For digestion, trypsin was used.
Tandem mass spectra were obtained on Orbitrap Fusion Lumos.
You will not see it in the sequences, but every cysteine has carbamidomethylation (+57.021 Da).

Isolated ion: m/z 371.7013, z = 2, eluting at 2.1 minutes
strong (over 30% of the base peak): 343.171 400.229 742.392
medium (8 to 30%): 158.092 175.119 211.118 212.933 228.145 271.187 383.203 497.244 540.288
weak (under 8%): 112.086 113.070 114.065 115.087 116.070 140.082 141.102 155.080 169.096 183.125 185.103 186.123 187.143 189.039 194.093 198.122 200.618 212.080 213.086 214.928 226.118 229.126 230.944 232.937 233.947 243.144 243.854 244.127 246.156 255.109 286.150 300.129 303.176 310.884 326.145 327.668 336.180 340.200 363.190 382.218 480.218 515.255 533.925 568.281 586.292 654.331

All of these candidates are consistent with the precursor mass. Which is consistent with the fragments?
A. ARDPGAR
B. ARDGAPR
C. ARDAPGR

A fits best. Count the b and y ions that match: 11 for A, 8 for B and 8 for C.

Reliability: firm
Identified fragments:
y1: 175.119
y2: 246.156
y3: 303.176
y4: 400.229
y4++: 200.618
y5: 515.255
y6++: 336.180
b2: 228.145
b3: 343.171
b5: 497.244
b6: 568.281
y1-NH3: 158.092
y2-NH3: 229.126
y3-NH3: 286.150
y4-H2O: 382.218
y4-NH3: 383.203
y6-NH3: 654.331
y6-NH3++: 327.668
b2-NH3: 211.118
b3-NH3: 326.145
b5-NH3: 480.218
a6: 540.288
p-NH3++: 363.190
p: 742.392
internal-PG: 155.080
internal-DP: 213.086
internal-PGA: 226.118
R-NH3 immonium: 112.086